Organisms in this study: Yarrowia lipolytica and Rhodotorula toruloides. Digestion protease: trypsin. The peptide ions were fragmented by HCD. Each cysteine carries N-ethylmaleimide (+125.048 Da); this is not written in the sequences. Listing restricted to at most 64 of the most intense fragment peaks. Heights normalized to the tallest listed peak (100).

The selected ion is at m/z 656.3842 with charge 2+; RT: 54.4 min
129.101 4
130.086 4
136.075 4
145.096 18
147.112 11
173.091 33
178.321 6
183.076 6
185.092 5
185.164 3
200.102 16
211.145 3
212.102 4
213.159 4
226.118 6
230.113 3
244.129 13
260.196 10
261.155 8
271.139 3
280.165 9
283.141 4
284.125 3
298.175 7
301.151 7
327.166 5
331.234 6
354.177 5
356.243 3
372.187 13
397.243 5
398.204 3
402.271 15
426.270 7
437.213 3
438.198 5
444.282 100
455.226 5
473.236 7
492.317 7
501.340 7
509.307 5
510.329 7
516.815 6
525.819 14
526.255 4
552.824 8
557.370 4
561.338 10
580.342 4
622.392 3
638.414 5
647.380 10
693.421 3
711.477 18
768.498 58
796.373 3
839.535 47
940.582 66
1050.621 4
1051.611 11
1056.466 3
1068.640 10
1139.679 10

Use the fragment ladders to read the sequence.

Taking the precursor at m/z 656.3842 with its charge of 2+, we get a neutral mass of 1310.754 Da.

We read the y series from the C-terminus, starting from water plus a proton (19.018):
y1 147.112: +128.094 = K
y2 260.196: +113.084 = L/I
y3 331.234: +71.038 = A
y4 402.271: +71.037 = A
y5 501.340: +99.069 = V
y7 711.477: +210.137 = a gap that could be L/I + P
y8 768.498: +57.021 = G
y9 839.535: +71.037 = A
y10 940.582: +101.047 = T
y11 1068.640: +128.058 = Q
y12 1139.679: +71.039 = A
Gap between the last y ion and the whole peptide (MH+): 172.08 = a gap that could be A + T

b series | from N-terminus | start H+ (1.007):
b2 173.091: +172.084 = a gap that could be A + T
b3 244.129: +71.038 = A
b4 372.187: +128.058 = Q
b5 473.236: +101.049 = T

That gives {172.084}AQTAG{210.137}VAALK; these steps do not settle the rest. I and L are not distinguished.

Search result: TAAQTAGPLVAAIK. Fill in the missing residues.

- TA: calculated 172.085, observed 172.084
- PL: calculated 210.137, observed 210.137
Peptide mass: 1310.756 Da (calculated).

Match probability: 99%
Ion assignments: 129.101 y_1-H2O+; 130.086 y_1-NH3+; 145.096 a_2+; 147.112 y_1+; 173.091 b_2+; 185.164 internal LV-CO; 200.102 internal AQ; 211.145 internal PL; 212.102 internal QT-H2O; 213.159 internal LV; 226.118 b_3-H2O+; 230.113 internal QT; 244.129 b_3+; 260.196 y_2+; 271.139 internal AAQ; 283.141 internal AQT-H2O; 301.151 internal AQT; 327.166 internal TAGP; 331.234 y_3+; 354.177 b_4-H2O+; 356.243 y_7++; 372.187 b_4+; 402.271 y_4+; 455.226 b_5-H2O+; 473.236 b_5+; 501.340 y_5+; 525.819 y_11-H2O++; 561.338 y_12-H2O++; 647.380 precursor-H2O++; 711.477 y_7+; 768.498 y_8+; 839.535 y_9+; 940.582 y_10+; 1050.621 y_11-H2O+; 1051.611 y_11-NH3+; 1068.640 y_11+; 1139.679 y_12+